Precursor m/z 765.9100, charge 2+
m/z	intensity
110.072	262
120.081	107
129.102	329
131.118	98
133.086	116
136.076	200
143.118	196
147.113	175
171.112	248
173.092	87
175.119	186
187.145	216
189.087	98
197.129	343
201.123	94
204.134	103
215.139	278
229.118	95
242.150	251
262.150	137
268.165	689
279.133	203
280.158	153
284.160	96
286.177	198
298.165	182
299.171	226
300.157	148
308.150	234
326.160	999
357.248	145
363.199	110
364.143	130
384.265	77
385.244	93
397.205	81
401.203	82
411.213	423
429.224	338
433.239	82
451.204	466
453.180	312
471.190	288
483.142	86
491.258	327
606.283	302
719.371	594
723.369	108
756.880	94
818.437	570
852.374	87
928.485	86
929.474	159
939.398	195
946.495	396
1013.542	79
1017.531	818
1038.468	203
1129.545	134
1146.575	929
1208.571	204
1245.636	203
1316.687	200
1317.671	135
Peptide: LTAVEAQVLN(deam)QTSR
ID confidence: confident, 99%
Other contenders: n/a
Modifications: deamidation on N10
Theoretical neutral mass: 1529.8049 Da
Error: +0.3 ppm
Bonds covered: 12 of 13
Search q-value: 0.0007
Order taken from the database: L1-T2
Matched peaks:
175.12  y1
262.15  y2
363.20  y3
491.26  y4
606.28  y5
719.37  y6
818.44  y7
946.50  y8
1017.53  y9
1146.58  y10
1245.64  y11
1316.69  y12
215.14  b2
286.18  b3
385.24  b4
928.49  y8-H2O
929.47  y8-NH3
1129.55  y10-NH3
197.13  b2-H2O
268.17  b3-H2O
187.15  a2
357.25  a4
143.12  internal AV-CO
171.11  internal AV
173.09  internal TA
189.09  internal TS
201.12  internal VE-CO
229.12  internal VE
299.17  internal AQV
300.16  internal AVE
401.20  internal TAVE

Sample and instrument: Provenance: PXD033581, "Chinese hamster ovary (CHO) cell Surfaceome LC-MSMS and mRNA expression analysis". The analysed material came from Cricetulus griseus. Experimental condition: strain: CHO cells; material: cells; extract: cell surface capture N-glycopeptides (biotin hydrazide, streptavidin, PNGaseF release). Enzyme: trypsin. What were the spectra measured on? Q Exactive HF-X.